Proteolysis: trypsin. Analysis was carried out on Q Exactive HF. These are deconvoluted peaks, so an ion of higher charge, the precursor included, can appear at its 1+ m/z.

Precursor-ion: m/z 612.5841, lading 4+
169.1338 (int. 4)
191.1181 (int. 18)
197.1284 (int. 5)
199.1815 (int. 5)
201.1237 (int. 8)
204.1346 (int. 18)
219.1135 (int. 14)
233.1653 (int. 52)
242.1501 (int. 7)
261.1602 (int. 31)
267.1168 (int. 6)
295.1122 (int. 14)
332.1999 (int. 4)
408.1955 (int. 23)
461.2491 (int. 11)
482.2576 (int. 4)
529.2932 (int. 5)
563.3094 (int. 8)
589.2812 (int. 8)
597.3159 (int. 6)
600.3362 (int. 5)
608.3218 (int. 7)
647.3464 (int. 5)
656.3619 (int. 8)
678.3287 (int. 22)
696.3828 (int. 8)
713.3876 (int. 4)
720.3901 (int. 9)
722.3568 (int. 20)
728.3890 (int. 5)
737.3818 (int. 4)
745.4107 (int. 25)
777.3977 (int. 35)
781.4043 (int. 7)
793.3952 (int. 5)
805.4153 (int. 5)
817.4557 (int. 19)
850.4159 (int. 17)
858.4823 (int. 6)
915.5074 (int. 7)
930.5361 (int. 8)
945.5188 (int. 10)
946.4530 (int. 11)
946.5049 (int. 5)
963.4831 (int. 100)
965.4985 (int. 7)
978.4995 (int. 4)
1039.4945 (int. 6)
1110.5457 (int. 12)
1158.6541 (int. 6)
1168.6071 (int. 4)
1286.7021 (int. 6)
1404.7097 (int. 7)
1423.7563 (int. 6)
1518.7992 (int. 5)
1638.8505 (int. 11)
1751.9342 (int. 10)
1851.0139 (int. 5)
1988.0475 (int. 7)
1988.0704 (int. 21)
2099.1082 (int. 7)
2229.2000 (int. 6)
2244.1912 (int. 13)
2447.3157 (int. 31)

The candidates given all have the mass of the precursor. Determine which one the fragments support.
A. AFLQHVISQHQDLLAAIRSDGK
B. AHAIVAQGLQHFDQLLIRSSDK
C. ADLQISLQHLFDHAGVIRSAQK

Choose A, AFLQHVISQHQDLLAAIRSDGK.

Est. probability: 0.99
Ions assigned: 204.13: y2 | 817.46: y8 | 930.54: y9 | 1158.65: y11 | 1286.70: y12 | 1423.76: y13 | 1638.85: y15 | 1751.93: y16 | 1851.01: y17 | 1988.07: y18 | 2229.20: y20 | 219.11: b2 | 332.20: b3 | 597.32: b5 | 696.38: b6 | 1404.71: b12 | 2244.19: b20 | 2099.11: y19-NH3 | 191.12: a2 | 608.32: parent-NH3++++ | 2447.32: parent